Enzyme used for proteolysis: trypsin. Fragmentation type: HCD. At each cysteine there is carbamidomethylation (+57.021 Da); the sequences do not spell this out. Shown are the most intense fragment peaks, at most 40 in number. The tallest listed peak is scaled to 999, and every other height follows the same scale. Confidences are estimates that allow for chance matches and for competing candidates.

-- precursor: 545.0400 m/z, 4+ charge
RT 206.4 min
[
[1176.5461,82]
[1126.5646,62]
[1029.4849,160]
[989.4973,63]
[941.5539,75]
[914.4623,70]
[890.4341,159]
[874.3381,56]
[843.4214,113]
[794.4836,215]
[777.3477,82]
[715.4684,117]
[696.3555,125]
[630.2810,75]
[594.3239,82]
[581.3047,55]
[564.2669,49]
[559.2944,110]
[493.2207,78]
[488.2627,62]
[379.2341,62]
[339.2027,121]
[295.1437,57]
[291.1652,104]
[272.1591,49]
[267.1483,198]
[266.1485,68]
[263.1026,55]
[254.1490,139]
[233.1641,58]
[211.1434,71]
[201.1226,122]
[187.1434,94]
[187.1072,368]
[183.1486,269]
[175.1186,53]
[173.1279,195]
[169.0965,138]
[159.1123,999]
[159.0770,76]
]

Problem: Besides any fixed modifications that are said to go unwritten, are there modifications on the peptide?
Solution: No, none.

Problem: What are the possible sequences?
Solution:
1. PAPIQSIGSSLHVLFHSDGSK 0.99

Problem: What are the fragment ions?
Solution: 890.43 [y8+], 169.10 [b2+], 291.17 [y3+], 777.35 [y7+], 594.32 [b6+], 493.22 [y5+], 630.28 [y6+], 266.15 [b3+], 989.50 [y9+], 1126.56 [y10+], 379.23 [b4+]